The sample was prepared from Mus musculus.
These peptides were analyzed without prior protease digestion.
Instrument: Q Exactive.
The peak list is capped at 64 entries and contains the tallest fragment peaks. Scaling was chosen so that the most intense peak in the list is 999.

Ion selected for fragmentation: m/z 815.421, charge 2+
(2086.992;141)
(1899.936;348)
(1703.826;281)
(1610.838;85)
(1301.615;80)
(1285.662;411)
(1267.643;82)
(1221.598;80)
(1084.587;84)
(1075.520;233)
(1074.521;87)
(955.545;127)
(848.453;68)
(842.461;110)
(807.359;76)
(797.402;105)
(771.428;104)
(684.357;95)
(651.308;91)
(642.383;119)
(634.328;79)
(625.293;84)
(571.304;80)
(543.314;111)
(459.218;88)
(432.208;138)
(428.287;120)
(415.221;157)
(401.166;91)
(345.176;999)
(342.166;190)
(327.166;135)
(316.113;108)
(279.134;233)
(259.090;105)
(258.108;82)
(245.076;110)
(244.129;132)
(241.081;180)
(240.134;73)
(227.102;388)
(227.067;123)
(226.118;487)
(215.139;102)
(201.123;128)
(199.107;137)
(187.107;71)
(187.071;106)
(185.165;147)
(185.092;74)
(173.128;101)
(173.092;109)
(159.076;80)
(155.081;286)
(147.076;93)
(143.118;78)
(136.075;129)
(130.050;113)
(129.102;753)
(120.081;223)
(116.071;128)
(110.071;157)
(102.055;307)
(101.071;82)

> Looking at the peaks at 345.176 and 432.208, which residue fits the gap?
A gap of 87.032 fits serine (S), residue mass 87.032.

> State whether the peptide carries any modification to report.
No, none.

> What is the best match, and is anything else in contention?
SLKVDVEALENSPGAT
Confidence: confident, 99%

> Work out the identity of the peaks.
345.176 = y4 | 432.208 = y5 | 1301.615 = y13 | 201.123 = b2 | 428.287 = b4 | 543.314 = b5 | 642.383 = b6 | 771.428 = b7 | 842.461 = b8 | 955.545 = b9 | 1084.587 = b10 | 1285.662 = b12 | 102.055 = y1-H2O | 173.092 = y2-H2O | 327.166 = y4-H2O | 1267.643 = b12-H2O | 634.328 = b12-H2O++ | 173.128 = a2 | 226.118 = PGA internal